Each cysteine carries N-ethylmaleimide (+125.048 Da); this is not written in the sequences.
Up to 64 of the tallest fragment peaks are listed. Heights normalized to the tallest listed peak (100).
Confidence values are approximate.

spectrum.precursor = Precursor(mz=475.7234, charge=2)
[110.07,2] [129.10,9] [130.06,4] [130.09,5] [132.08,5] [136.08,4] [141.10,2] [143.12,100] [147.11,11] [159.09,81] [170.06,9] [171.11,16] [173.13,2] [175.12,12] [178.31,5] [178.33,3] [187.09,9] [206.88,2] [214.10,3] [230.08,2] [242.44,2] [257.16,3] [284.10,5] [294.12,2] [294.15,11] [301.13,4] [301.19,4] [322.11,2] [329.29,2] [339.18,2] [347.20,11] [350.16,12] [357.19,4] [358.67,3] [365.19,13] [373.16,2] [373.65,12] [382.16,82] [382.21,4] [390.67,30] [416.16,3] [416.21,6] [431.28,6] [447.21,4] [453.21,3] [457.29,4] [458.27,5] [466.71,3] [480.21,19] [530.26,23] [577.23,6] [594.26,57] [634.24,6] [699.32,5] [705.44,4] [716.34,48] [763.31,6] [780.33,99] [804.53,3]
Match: GLWNDAM(ox)K
Est. probability: 0.99
Mods: oxidation on M7; Theoretical neutral mass: 949.4328 Da; Error: -0.5 ppm; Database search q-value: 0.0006; Neutral mass: 949.432 Da; Residues the ladder does not order: none
Matched peaks: 129.10: y1-H2O+ | 130.09: y1-NH3+ | 143.12: a2+ | 147.11: y1+ | 159.09: Imm-W | 171.11: b2+ | 230.08: internal-ND | 294.15: y2+ | 301.13: internal-WN | 301.19: y3-CH4SO+ | 339.18: b3-H2O+ | 357.19: b3+ | 358.67: y6-CH4SO++ | 365.19: y3+ | 382.16: y6-NH3++ | 390.67: y6++ | 416.16: internal-WND | 416.21: y4-CH4SO+ | 447.21: y7++ | 480.21: y4+ | 530.26: y5-CH4SO+ | 577.23: y5-NH3+ | 594.26: y5+ | 716.34: y6-CH4SO+ | 763.31: y6-NH3+ | 780.33: y6+

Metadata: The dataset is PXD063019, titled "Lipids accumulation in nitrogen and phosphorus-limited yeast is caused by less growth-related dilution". Organisms in this study: Yarrowia lipolytica and Rhodotorula toruloides. Sample conditions: strain: IFO0880; material: cells; method: label-free data-dependent acquisition, Orbitrap Fusion Lumos. Proteins were digested with trypsin. The experiment used HCD for fragmentation.